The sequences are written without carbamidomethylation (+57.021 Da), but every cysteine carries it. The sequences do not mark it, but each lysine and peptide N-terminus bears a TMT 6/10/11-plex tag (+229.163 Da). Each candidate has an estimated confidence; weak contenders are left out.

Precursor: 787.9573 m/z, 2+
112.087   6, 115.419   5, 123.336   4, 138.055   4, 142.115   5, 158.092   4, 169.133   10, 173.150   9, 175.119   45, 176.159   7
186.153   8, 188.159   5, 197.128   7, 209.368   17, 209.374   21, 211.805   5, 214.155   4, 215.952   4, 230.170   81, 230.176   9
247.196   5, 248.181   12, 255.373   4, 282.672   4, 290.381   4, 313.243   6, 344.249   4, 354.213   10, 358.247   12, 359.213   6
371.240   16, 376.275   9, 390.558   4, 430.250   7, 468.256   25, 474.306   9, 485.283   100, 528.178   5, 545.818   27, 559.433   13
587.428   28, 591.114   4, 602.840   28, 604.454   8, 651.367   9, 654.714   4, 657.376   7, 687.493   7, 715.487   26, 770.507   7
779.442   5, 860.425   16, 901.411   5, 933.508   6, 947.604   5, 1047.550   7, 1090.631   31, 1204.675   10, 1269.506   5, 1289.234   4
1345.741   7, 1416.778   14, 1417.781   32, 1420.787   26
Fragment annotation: 175.119 [y1 +R], 371.240 [y3 +PV], 485.283 [y4 +N], 860.425 [y7 +PYD], 587.428 [b1 +K], 715.487 [b2 +Q], 1090.631 [b5 +PYD], 545.818 [b5(2+)], 1204.675 [b6 +N], 602.840 [b6(2+)], 651.367 [b7(2+) +P], 158.092 [y1-17], 354.213 [y3-17], 468.256 [y4-17], 559.433 [a1], 687.493 [a2], 779.442 [parent-17(2+)], 169.133 [int PV-28], 197.128 [int PV], 112.087 [imm. R-17], 230.170 [intact tag]
What it could be:
* KQPYDNPVR (99%)
Modifications: only the fixed ones
Molecular formula: C65[13C]8H117N17[15N]2O19
Theoretical neutral mass: 1573.8982 Da
Error: +1.2 ppm
Share of listed intensity explained: 60%
Bonds covered: 6 of 8
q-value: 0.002
Protein: Transmembrane 9 superfamily member 4 (TM9SF4, Q92544)
Species: Homo sapiens

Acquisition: Origin (species): Homo sapiens. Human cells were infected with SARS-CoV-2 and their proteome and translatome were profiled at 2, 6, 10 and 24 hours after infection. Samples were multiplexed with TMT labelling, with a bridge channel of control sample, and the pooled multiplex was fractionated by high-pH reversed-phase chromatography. The proteins had been digested by trypsin. Run on Q Exactive HF, fragmented with HCD.